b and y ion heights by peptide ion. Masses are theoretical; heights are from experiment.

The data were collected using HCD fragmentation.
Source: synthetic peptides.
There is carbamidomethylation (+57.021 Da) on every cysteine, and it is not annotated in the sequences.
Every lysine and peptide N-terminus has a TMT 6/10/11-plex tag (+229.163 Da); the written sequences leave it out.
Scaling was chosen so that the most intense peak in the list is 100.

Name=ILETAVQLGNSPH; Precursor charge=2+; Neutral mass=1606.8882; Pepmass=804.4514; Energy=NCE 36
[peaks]
156.077=100% (y1);
253.130=91% (y2);
340.162=10% (y3);
343.254=33% (b1);
454.204=4% (y4);
456.338=18% (b2);
511.226=11% (y5);
585.381=26% (b3);
624.310=7% (y6);
686.429=23% (b4);
757.466=59% (b5);
851.437=3% (y8);
856.534=37% (b6);
984.593=21% (b7);
1097.677=5% (b8);
1154.698=2% (b9);
1268.741=2% (b10)
$$$$

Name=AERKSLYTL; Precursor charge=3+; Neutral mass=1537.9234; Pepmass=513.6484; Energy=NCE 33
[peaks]
132.102=50% (y1);
233.150=100% (y2)
$$$$

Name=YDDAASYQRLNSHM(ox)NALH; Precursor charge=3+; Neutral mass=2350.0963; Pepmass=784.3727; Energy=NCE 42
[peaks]
156.077=100% (y1);
269.161=8% (y2);
393.234=6% (b1);
454.241=2% (y4);
508.260=13% (b2);
623.287=30% (b3);
650.312=5% (b9 2+);
694.325=14% (b4);
706.854=2% (b10 2+);
763.875=10% (b11 2+);
765.362=12% (b5);
793.878=12% (y13 2+);
807.391=23% (b12 2+);
852.394=10% (b6);
875.921=6% (b13 2+);
1015.457=4% (b7);
1143.516=2% (b8)
$$$$

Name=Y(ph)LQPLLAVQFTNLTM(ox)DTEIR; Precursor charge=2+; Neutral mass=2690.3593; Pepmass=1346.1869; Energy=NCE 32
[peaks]
175.119=17% (y1);
288.203=18% (y2);
417.246=5% (y3);
473.200=27% (b1);
518.293=36% (y4);
586.284=25% (b2);
633.320=5% (y5);
714.343=100% (b3);
780.356=3% (y6);
811.395=3% (b4);
881.403=6% (y7);
924.479=27% (b5);
994.487=4% (y8);
1037.563=39% (b6);
1108.600=21% (b7);
1207.669=23% (b8);
1209.578=7% (y10);
1335.728=10% (b9);
1356.646=9% (y11);
1482.796=4% (b10);
1484.705=12% (y12);
1583.773=7% (y13);
1654.811=10% (y14);
1697.886=5% (b12);
1767.895=6% (y15);
1978.031=10% (y17)
$$$$

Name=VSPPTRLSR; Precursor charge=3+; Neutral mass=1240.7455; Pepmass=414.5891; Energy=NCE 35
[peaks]
175.119=28% (y1);
262.151=8% (y2);
266.172=2% (y4 2+);
316.696=1% (y5 2+);
329.239=23% (b1);
365.222=3% (y6 2+);
375.235=15% (y3);
413.748=23% (y7 2+);
416.271=100% (b2);
434.266=7% (b6 2+);
457.264=29% (y8 2+);
490.808=1% (b7 2+);
513.323=2% (b3);
534.324=8% (b8 2+);
711.424=3% (b5);
729.437=4% (y6);
826.489=4% (y7);
913.521=4% (y8)
$$$$

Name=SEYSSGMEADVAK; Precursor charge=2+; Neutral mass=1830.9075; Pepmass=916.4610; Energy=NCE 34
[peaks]
317.202=28% (b1);
376.276=77% (y1);
446.245=68% (b2);
447.313=58% (y2);
546.381=100% (y3);
609.308=36% (b3);
661.408=22% (y4);
696.340=26% (b4);
732.445=27% (y5);
783.372=17% (b5);
840.394=20% (b6);
861.488=15% (y6);
971.434=16% (b7);
992.528=6% (y7);
1049.550=15% (y8);
1100.477=22% (b8);
1136.582=15% (y9);
1171.514=11% (b9);
1223.614=20% (y10);
1286.541=58% (b10);
1385.609=13% (b11);
1386.677=18% (y11);
1456.646=11% (b12);
1515.720=4% (y12)
$$$$

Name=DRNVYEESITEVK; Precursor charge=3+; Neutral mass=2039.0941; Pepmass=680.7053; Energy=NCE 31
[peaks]
251.153=3% (b2 2+);
308.174=4% (b3 2+);
345.197=5% (b1);
353.221=7% (y4 2+);
357.708=4% (b4 2+);
376.276=53% (y1);
439.240=5% (b5 2+);
475.344=55% (y2);
503.761=26% (b6 2+);
568.283=43% (b7 2+);
604.387=44% (y3);
611.799=79% (b8 2+);
615.341=5% (b3);
668.341=49% (b9 2+);
705.434=100% (y4);
718.865=24% (b10 2+);
783.386=42% (b11 2+);
818.518=15% (y5);
832.920=17% (b12 2+);
848.459=9% (y12 2+);
877.473=3% (b5);
905.551=25% (y6);
1006.516=7% (b6);
1034.593=10% (y7);
1135.558=8% (b7);
1163.636=3% (y8);
1222.590=14% (b8);
1335.674=9% (b9);
1565.765=2% (b11)
$$$$

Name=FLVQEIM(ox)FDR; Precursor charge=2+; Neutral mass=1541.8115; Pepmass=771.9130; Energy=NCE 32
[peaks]
175.119=100% (y1);
290.146=8% (y2);
377.239=68% (b1);
437.214=12% (y3);
490.323=56% (b2);
589.391=52% (b3);
697.334=8% (y5);
717.450=36% (b4);
826.376=4% (y6);
846.492=80% (b5);
954.435=12% (y7);
959.576=44% (b6);
1053.503=16% (y8);
1106.612=8% (b7);
1166.587=16% (y9);
1368.707=16% (b9)
$$$$

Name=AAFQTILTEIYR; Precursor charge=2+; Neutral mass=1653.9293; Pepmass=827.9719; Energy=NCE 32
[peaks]
175.119=79% (y1);
301.207=100% (b1);
338.182=17% (y2);
372.244=94% (b2);
451.266=64% (y3);
519.313=56% (b3);
580.309=11% (y4);
647.371=51% (b4);
681.357=36% (y5);
748.419=48% (b5);
794.441=34% (y6);
861.503=55% (b6);
907.525=25% (y7);
974.587=34% (b7);
1008.572=36% (y8);
1075.635=13% (b8);
1136.631=27% (y9);
1204.677=27% (b9);
1283.699=30% (y10);
1317.762=15% (b10);
1354.737=32% (y11);
1480.825=8% (b11)
$$$$